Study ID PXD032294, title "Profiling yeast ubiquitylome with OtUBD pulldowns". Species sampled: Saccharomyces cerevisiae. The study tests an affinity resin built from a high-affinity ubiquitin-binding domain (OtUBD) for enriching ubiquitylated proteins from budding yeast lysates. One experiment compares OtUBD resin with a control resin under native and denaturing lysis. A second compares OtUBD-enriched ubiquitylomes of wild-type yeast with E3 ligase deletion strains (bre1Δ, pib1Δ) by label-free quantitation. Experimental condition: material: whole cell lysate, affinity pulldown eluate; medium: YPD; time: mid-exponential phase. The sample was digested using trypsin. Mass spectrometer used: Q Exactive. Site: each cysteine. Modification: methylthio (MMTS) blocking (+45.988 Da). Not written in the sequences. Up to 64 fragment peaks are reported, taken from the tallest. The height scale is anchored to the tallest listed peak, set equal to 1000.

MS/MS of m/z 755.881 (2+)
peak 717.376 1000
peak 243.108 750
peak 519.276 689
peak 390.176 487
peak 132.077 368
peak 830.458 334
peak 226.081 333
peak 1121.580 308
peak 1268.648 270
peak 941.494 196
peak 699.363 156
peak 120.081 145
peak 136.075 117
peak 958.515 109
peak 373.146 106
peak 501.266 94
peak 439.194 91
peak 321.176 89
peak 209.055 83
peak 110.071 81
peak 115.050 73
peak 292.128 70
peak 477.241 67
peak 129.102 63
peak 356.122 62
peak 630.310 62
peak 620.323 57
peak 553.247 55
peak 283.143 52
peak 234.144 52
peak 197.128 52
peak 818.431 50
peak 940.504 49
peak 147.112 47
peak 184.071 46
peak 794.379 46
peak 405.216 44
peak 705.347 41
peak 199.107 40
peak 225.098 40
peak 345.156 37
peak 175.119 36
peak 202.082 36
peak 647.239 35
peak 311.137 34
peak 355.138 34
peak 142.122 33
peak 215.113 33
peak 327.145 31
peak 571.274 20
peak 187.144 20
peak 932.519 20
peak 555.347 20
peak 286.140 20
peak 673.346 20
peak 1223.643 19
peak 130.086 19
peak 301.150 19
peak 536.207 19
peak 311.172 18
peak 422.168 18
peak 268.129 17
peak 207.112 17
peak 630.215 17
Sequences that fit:
- NQFYQLPTPTSSK - very high
Calculated mass: 1509.7464 Da | Bonds covered: 10 of 12 | Neutral mass: 1509.747 Da | Order not shown by the fragments: N1-Q2, P9-T10
Marked peaks: 120.08 -> immonium F, 129.10 -> y1-H2O, 130.09 -> y1-NH3, 136.08 -> immonium Y, 147.11 -> y1, 199.11 -> internal-PT, 215.11 -> a2, 225.10 -> b2-H2O, 226.08 -> b2-NH3, 234.14 -> y2, 243.11 -> b2, 268.13 -> internal-PTS-H2O, 283.14 -> internal-FY-CO, 286.14 -> internal-PTS, 292.13 -> internal-YQ, 311.14 -> internal-FY, 321.18 -> y3, 373.15 -> b3-NH3, 390.18 -> b3, 439.19 -> internal-QFY, 501.27 -> y5-H2O, 519.28 -> y5, 536.21 -> b4-NH3, 571.27 -> internal-PTPTSS, 620.32 -> y6, 699.36 -> y7-H2O, 717.38 -> y7, 794.38 -> b6, 830.46 -> y8, 940.50 -> y9-H2O, 941.49 -> y9-NH3, 958.52 -> y9, 1121.58 -> y10, 1268.65 -> y11